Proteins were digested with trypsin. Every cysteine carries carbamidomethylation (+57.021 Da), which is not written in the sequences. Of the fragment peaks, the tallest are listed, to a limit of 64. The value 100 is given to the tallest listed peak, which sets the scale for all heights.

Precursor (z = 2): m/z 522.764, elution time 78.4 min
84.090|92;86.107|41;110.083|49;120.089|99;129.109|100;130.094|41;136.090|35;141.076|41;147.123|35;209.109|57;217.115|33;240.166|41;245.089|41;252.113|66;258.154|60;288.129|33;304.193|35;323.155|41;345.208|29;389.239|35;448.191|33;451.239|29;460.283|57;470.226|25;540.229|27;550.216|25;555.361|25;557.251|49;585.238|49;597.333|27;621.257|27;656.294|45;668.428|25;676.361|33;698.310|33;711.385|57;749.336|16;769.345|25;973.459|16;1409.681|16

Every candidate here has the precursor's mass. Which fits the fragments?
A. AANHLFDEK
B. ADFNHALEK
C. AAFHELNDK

The answer is B. b and y ions matched: 1 for A, 7 for B and 1 for C.

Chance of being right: 0.95
Peak labels: 389.239 -> y3; 460.283 -> y4; 597.333 -> y5; 711.385 -> y6; 973.459 -> y8; 448.191 -> b4; 585.238 -> b5